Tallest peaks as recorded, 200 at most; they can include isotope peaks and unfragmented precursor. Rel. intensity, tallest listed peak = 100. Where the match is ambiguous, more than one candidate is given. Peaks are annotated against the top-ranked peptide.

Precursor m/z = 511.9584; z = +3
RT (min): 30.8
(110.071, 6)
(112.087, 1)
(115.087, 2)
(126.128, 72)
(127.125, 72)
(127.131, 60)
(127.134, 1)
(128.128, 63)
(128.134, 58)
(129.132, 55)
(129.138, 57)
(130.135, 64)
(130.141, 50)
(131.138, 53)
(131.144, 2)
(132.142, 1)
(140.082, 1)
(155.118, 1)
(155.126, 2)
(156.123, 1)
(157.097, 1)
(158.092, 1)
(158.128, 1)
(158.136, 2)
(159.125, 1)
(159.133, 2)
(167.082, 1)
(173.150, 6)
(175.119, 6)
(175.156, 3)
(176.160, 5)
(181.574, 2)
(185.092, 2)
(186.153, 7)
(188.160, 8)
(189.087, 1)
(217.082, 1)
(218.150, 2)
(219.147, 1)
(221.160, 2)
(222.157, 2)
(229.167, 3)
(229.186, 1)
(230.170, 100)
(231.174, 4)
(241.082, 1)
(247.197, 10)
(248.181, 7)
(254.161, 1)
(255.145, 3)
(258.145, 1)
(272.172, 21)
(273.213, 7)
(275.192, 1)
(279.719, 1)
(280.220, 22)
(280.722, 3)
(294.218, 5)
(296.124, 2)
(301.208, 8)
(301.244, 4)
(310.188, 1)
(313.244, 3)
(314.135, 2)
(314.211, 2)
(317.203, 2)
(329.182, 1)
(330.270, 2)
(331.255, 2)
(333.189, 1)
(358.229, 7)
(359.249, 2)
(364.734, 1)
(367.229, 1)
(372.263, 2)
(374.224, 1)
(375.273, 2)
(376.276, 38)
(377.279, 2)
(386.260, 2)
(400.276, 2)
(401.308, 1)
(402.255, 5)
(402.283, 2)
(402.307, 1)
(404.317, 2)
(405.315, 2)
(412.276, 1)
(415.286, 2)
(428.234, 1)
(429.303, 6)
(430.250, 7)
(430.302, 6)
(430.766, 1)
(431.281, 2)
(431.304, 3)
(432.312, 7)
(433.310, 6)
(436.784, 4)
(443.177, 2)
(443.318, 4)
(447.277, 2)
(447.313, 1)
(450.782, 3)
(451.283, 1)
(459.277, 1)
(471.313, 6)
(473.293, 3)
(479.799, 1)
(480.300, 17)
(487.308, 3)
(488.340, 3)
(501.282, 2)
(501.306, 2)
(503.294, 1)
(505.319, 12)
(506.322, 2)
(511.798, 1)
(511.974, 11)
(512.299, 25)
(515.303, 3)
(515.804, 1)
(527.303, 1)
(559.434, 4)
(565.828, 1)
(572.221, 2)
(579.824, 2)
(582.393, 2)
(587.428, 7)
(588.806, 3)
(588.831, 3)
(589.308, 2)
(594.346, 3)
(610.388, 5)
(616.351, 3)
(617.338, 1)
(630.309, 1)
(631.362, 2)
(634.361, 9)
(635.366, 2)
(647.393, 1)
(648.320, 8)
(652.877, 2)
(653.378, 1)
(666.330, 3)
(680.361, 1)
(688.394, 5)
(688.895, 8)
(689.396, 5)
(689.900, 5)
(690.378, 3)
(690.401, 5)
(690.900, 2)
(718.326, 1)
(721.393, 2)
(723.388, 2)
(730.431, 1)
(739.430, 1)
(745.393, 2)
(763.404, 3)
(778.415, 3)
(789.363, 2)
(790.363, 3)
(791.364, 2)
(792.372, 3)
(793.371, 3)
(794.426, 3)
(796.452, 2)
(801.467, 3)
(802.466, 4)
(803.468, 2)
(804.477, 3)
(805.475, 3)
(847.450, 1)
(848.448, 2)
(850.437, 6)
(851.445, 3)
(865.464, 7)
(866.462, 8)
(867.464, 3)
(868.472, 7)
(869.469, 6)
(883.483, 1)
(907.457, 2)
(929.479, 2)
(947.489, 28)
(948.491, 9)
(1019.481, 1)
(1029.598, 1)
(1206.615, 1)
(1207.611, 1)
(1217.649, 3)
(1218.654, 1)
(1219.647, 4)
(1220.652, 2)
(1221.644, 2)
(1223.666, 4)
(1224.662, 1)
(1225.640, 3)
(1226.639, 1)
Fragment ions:
376.28  y1
505.32  y2
634.36  y3
721.39  y4
778.42  y5
907.46  y6
617.34  y9^2+
301.21  b1
358.23  b2
471.31  b3
314.21  b4^2+
359.25  y1-NH3
487.31  y2-H2O
616.35  y3-H2O
579.82  y8-H2O^2+
610.39  b4-NH3
739.43  b5-NH3
796.45  b6-NH3
883.48  b7-NH3
273.21  a1
443.32  a3
112.09  imm(R-NH3)
230.17  tag ion
126.13  reporter
127.13  reporter
127.13  reporter
127.13  reporter
128.13  reporter
128.13  reporter
129.13  reporter
129.14  reporter
130.14  reporter
130.14  reporter
131.14  reporter
131.14  reporter
132.14  reporter isotope
231.17  tag ion isotope
377.28  y1 isotope
506.32  y2 isotope
635.37  y3 isotope
Likeliest peptide: [+229.1629]-AGLREGSEEK[+229.1629] 99%
PTMs: a TMT 6/10/11-plex tag on the N-terminus and a TMT 6/10/11-plex tag on K10 | Explained intensity: 61% | Backbone bonds with an ion: 9 of 9 | Species: Mus musculus
Further peaks fit a co-eluting peptide: [+229.1629]-K[+229.1629]PSEEEK[+229.1629] [z=3] - y4 763.40, y5 850.44, y6 947.49, b5 1029.60

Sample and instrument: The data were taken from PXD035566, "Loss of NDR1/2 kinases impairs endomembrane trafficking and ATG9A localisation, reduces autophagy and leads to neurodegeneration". The sample analysed here came from Mus musculus. The study asks how loss of the kinases NDR1 and NDR2 in neurons affects brain proteostasis, endocytosis and autophagy. Hippocampi from five neuron-specific Ndr1/2 double knockout mice and five control littermates at postnatal day 20 were TMT 10-plex labelled and analysed for total proteome and phosphoproteome. Only two runs are deposited: one high-pH fraction of the total proteome acquired with two fragmentation methods. Recorded for this sample: strain: C57BL/6J background; material: hippocampus; time: postnatal day 20; extract: total proteome (phospho-enrichment flow-through), high-pH reversed-phase fraction; tmt mix: 5 control and 5 Ndr1/2 double knockout hippocampi; fraction: high-pH fraction 4. Protein cleavage by trypsin. Run on Orbitrap Eclipse, fragmented with HCD.